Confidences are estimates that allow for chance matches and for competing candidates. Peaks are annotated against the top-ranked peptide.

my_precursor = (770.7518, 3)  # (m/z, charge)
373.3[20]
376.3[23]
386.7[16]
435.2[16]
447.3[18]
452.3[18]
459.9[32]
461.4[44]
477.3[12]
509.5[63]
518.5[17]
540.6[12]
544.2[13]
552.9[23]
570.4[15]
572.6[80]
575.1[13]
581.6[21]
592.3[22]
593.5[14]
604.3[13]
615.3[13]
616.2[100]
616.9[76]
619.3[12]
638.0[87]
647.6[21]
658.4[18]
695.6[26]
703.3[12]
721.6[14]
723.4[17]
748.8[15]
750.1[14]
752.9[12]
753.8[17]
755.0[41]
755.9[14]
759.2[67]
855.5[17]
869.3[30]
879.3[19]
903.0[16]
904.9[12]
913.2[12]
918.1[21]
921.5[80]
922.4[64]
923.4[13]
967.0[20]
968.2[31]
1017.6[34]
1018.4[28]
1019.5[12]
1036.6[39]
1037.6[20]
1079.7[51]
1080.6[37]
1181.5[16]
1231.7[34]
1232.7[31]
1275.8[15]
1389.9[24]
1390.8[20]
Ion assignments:
- b11(2+), 638.0
- b10-18(2+), 572.6
- y6, 921.5
- y6(2+), 461.4
- y7, 1036.6
- b8, 1017.6
- b7(2+), 459.9
- b17(2+), 968.2
- b12(2+), 695.6
- b12, 1389.9
- y1, 376.3
- b9(2+), 552.9
- y3, 592.3
- y10(2+), 647.6
- b10(2+), 581.6
- b12 M+1, 1390.8
- y7 M+1, 1037.6
- b5, 658.4
- y4, 723.4
- y9(2+), 604.3
- y2, 477.3
Assignment: [TMT6plex]-SGVANLFVSGLDPTMDTK[TMT6plex] - 99%
Elemental formula: C96[13C]8H170N22[15N]2O32S
Error: -0.3 ppm
Order not fixed by the main ion series: S1-N5, L6-F7, P13-T14

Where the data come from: Sample: Paratrimastix pyriformis. Cleaved with trypsin. The measurements used Orbitrap Fusion as the mass spectrometer and CID for fragmentation. Low-resolution MS/MS; allow 0.5 m/z on fragment masses.